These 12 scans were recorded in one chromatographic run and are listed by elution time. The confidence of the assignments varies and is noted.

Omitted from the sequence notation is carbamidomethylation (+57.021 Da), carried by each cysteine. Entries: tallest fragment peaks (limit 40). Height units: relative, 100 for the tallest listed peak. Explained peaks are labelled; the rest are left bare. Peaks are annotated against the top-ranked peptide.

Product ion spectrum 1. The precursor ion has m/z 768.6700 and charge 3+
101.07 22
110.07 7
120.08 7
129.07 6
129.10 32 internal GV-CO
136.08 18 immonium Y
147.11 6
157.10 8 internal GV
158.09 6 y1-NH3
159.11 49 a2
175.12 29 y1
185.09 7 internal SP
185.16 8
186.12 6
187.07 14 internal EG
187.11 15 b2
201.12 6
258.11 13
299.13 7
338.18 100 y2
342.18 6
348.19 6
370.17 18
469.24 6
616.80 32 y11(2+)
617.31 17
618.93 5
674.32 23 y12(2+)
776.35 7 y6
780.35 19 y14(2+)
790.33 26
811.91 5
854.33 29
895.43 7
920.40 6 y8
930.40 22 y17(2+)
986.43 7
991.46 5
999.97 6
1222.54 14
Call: SVQ(+0.98)EGENPDDGVRGSPPEDYR, fair / SVQEGENPDDGVRGSPPEDYR via the M+1 peak, speculative
Source protein: RNA-binding protein 34 (RBM34, P42696)
Taxon: Homo sapiens
Observed mass: 2302.988 Da

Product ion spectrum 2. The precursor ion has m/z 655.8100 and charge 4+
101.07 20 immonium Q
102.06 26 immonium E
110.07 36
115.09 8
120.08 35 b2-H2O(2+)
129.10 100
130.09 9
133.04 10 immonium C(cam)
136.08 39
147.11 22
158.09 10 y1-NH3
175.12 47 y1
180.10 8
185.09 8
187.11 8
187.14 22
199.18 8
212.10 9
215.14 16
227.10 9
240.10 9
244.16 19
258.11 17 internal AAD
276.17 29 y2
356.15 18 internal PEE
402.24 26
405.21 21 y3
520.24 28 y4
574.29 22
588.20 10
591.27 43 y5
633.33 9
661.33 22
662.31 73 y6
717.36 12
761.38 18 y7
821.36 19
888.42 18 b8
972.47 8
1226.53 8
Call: KQVCGDSIKPEETEQEVAADETR via the M+1 peak, good
Calculated monoisotopic mass: 2618.2130 Da
Source protein: Target of EGR1 protein 1 (TOE1, Q96GM8)
Taxon: Homo sapiens
Observed mass: 2619.211 Da (M+1 peak)

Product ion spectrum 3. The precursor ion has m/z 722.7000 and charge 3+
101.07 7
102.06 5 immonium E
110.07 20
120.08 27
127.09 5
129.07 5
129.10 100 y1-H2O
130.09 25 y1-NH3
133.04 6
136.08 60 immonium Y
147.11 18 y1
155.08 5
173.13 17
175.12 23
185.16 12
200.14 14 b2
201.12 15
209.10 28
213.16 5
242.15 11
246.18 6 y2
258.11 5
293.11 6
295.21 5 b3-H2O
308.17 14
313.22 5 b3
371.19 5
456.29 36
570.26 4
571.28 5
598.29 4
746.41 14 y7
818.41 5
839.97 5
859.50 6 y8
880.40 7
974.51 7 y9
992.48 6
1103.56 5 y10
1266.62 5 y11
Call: AKLQ(+0.98)ESIEYEDLGKNNSVK, fair / AKLQESIEYEDLGKNNSVK via the M+1 peak, speculative
Source protein: General transcription factor IIH subunit 1 (GTF2H1, P32780)
Taxon: Homo sapiens
Observed mass: 2165.078 Da

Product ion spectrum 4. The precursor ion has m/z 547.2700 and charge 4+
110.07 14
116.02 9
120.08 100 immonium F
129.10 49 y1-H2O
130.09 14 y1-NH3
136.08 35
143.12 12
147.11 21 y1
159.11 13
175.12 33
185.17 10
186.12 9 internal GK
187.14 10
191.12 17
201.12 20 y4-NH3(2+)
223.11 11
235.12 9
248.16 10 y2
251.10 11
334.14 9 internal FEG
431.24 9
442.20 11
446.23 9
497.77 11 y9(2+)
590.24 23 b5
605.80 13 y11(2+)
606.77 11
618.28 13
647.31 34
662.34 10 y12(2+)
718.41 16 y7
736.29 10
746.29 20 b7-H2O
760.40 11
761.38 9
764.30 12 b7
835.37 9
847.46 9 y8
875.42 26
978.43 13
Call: RESCGSSVLTDFEGKDVATK, good
Calculated monoisotopic mass: 2185.0321 Da
Source protein: Zinc finger protein 185 (ZNF185, O15231)
Taxon: Homo sapiens
Observed mass: 2185.051 Da

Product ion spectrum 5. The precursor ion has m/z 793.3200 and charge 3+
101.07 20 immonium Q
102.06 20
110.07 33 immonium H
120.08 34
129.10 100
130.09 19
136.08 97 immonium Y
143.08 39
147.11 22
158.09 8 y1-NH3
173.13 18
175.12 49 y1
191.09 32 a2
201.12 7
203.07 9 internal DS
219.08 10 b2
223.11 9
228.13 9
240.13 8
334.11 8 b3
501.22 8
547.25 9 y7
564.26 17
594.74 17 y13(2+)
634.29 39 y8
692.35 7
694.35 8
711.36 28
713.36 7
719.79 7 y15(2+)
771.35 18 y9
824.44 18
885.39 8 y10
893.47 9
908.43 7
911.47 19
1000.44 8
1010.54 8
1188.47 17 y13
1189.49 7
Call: SMDSYLN(+0.98)QSYGMDNHSGGGGGSR, tentative / SMDSYLNQ(+0.98)SYGMDNHSGGGGGSR, speculative / SMDSYLNQSYGMDNHSGGGGGSR via the M+1 peak, speculative
Source protein: DBIRD complex subunit ZNF326 (ZNF326, Q5BKZ1)
Taxon: Homo sapiens
Observed mass: 2376.938 Da

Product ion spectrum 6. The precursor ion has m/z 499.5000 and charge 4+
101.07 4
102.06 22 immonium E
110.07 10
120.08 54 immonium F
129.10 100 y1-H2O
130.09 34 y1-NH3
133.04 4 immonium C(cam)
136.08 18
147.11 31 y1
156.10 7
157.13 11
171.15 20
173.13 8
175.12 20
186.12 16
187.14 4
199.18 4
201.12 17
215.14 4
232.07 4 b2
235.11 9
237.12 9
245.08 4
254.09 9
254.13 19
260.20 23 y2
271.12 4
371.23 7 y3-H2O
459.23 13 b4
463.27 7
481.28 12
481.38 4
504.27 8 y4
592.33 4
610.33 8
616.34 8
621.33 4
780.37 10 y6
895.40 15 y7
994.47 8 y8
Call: ACKVEDLGKVDFEDEIK, firm
Calculated monoisotopic mass: 1993.9667 Da
Source protein: WD repeat-containing protein 48 (WDR48, Q8TAF3)
Taxon: Homo sapiens
Observed mass: 1993.971 Da

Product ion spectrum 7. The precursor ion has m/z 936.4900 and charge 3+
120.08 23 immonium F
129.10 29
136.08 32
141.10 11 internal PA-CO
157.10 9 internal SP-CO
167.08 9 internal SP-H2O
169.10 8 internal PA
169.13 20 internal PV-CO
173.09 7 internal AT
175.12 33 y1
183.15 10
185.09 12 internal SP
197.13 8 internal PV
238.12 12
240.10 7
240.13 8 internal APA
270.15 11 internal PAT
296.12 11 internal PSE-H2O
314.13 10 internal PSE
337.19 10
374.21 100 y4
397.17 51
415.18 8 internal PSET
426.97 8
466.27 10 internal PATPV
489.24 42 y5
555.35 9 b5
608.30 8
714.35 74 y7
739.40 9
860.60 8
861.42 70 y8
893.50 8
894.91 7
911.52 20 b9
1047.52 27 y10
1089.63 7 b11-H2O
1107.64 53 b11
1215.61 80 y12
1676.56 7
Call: KVEVVSPATPVPSETAPASVFPQN(+0.98)GAAR, good
Calculated monoisotopic mass: 2806.4501 Da
Source protein: Histone acetyltransferase KAT5 (KAT5, Q92993)
Taxon: Homo sapiens
Observed mass: 2806.448 Da

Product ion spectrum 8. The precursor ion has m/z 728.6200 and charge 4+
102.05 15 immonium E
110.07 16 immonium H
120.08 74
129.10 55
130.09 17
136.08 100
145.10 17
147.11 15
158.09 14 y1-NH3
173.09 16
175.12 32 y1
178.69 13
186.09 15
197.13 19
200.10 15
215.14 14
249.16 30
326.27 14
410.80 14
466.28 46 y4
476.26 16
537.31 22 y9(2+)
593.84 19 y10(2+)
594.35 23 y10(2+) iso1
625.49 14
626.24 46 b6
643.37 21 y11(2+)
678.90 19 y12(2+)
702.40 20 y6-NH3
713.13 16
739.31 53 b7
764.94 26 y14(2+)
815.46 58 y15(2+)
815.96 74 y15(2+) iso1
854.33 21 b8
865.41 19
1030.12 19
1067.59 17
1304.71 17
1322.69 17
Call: HMDGGQIDGQEITATAVLAPWPRPPPR via the M+1 peak, tentative / HMDGGQIDGQ(+0.98)EITATAVLAPWPRPPPR, tentative
Source protein: RNA-binding protein with serine-rich domain 1 (RNPS1, Q15287)
Taxon: Homo sapiens
Observed mass: 2910.451 Da (M+1 peak)

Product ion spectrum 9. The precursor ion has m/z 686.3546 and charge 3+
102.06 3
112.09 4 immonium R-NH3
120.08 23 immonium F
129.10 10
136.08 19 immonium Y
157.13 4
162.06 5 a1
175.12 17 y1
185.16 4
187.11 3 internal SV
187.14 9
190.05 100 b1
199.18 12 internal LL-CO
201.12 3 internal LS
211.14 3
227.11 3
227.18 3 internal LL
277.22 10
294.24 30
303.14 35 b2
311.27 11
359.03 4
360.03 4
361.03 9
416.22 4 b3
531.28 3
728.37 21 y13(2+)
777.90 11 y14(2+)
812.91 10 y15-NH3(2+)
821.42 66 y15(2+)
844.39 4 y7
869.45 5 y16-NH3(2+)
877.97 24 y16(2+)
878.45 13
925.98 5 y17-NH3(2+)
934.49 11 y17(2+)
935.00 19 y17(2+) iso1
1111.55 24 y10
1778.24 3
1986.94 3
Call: (+42.01)-M(+15.99)LLSVTSRPGISTFGYNR, good
Calculated monoisotopic mass: 2056.0412 Da
Source protein: RNA-binding motif, single-stranded-interacting protein 2 (RBMS2, Q15434)
Taxon: Homo sapiens
Observed mass: 2056.042 Da

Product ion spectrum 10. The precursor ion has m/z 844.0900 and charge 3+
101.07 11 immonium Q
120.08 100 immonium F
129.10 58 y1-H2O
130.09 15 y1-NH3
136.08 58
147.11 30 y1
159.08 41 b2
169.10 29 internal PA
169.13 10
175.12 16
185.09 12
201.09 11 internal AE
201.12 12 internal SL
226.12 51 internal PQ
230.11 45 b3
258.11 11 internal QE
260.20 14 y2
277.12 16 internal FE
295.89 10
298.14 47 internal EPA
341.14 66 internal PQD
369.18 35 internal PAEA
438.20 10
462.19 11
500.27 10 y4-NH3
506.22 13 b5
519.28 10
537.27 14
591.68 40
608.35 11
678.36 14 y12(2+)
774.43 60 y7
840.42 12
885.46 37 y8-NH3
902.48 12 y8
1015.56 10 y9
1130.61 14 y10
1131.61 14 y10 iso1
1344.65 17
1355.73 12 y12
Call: TGAFEPAEASVNPQDLQGSLQELK via the M+1 peak, good
Calculated monoisotopic mass: 2528.2395 Da
Source protein: Notchless protein homolog 1 (NLE1, Q9NVX2)
Taxon: Homo sapiens
Observed mass: 2529.248 Da (M+1 peak)

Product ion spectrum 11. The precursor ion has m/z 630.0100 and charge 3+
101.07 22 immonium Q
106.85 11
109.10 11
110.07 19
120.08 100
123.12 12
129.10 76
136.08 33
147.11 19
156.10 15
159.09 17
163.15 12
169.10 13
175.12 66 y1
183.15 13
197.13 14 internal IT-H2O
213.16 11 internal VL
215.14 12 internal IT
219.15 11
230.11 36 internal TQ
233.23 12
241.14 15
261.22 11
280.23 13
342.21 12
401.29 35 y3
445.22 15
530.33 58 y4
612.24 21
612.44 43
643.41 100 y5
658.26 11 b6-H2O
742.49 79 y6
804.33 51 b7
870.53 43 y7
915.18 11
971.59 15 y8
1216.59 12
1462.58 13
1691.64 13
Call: TN(+0.98)SKDEQITQVLELLR, fair / TNSKDEQ(+0.98)ITQVLELLR, speculative
Source protein: GTPase IMAP family member 8 (GIMAP8, Q8ND71)
Taxon: Homo sapiens
Observed mass: 1887.008 Da

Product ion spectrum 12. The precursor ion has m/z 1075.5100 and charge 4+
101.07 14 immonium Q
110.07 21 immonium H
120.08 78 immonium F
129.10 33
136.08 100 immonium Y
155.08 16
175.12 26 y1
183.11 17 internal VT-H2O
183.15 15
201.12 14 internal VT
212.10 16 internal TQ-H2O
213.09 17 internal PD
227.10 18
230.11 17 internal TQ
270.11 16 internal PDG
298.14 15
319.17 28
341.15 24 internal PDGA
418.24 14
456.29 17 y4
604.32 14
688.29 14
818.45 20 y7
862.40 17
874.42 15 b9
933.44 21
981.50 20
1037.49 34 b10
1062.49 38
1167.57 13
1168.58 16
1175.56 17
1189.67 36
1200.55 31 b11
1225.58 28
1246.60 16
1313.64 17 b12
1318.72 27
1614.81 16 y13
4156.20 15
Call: KGGVTENTSYYIFTQCPDGAFEAFPVHNWYNFTPLAR via the M+1 peak, good
Calculated monoisotopic mass: 4297.0004 Da
Source protein: General transcription factor IIF subunit 1 (GTF2F1, P35269)
Taxon: Homo sapiens
Observed mass: 4298.011 Da (M+1 peak)

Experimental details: Species of origin: Homo sapiens. Recorded for this sample: strain: primary human umbilical vein endothelial cells (HUVEC); material: cells; extract: nuclear protein fraction; treatment: untreated control; method: Q Exactive, data-dependent label-free. Digested with trypsin. Fragmentation technique: HCD.